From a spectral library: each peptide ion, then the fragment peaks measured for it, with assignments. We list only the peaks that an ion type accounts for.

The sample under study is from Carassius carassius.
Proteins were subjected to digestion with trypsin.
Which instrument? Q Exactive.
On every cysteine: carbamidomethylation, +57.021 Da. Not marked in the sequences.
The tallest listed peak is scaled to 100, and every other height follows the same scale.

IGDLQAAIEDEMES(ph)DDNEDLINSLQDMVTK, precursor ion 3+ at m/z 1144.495
242.149 4.37 int(LQ); 244.093 1.99 int(NE); 248.160 15.45 y2; 286.140 11.65 b3;
313.186 2.68 int(LQA); 347.228 9.18 y3; 357.177 3.49 int(DLQ); 414.195 2.62 int(GDLQ);
428.212 3.09 int(DLQA); 478.268 11.09 y4; 510.252 2.56 b5-NH3; 527.283 5.70 b5;
593.296 19.30 y5; 598.319 3.50 b6; 669.355 27.86 b7; 704.325 3.21 y6-NH3;
721.352 13.17 y6; 782.444 18.18 b8; 834.448 4.72 y7; 911.471 6.14 b9;
921.468 28.83 y8; 1018.492 11.54 y9-NH3; 1035.513 100.00 y9; 1148.606 22.12 y10;
1261.673 6.96 y11; 1376.703 6.01 y12
Match confidence: confident

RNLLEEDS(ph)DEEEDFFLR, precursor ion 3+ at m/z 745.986
175.119 15.83 y1; 288.203 14.31 y2; 384.235 14.73 b3; 435.272 56.79 y3;
469.324 9.53 a4; 497.318 60.25 b4; 582.336 25.51 y4; 592.272 10.73 b10-H3PO4²⁺;
626.362 100.00 b5; 697.371 89.21 y5; 755.396 53.66 b6; 826.410 93.85 y6;
955.443 73.54 y7; 1054.470 19.89 b9-H3PO4
Match confidence: confident

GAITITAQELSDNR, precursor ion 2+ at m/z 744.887
175.120 10.80 y1; 289.159 11.65 y2; 325.187 19.54 b4-H2O; 604.307 19.01 y5;
861.403 31.20 y7; 932.445 29.08 y8; 1033.489 100.00 y9; 1146.569 33.89 y10;
1247.633 28.17 y11
Match confidence: confident